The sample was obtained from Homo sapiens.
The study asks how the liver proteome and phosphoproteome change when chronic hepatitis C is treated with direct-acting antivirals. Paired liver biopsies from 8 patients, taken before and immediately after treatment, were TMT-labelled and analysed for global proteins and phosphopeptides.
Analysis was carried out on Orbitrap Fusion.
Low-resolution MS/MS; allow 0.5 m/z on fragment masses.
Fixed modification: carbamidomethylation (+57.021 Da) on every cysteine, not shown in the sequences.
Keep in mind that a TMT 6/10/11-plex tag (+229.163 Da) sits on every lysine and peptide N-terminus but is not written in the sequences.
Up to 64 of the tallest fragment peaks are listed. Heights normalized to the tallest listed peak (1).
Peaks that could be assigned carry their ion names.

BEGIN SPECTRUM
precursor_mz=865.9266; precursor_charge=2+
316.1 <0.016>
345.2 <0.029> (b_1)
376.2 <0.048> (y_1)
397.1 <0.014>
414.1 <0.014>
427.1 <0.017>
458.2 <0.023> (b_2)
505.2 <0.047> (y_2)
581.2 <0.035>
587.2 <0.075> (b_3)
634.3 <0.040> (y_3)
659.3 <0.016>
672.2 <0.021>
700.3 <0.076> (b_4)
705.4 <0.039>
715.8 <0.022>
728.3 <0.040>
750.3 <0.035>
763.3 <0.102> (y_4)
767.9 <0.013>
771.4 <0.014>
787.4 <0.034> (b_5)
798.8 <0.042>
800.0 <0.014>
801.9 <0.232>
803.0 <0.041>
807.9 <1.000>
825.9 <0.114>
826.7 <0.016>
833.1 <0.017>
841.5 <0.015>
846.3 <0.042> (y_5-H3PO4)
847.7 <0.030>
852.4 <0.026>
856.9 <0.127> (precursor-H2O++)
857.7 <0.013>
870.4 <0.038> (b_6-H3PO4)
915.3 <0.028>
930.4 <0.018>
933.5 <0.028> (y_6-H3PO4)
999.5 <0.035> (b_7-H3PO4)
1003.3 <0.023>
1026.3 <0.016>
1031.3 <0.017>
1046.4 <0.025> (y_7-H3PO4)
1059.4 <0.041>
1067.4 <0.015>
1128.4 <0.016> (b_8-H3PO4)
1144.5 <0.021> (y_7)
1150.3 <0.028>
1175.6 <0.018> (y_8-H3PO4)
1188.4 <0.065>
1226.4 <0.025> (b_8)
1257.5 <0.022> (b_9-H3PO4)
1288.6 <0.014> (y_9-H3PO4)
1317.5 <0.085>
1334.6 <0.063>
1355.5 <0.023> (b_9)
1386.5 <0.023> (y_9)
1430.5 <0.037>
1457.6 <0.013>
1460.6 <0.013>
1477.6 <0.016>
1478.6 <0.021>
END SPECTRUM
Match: DIEIST(ph)EEEK [very likely]; DIEIS(ph)TEEEK [long shot]
Localization is not certain.
Modified residues: phosphorylation on T6
Elemental formula: C65[13C]8H122N13[15N]2O30P
Monoisotopic mass: 1729.8429 Da
Precursor error: -2.4 ppm
Share of listed intensity explained: 28%
Observed mass: 1729.839 Da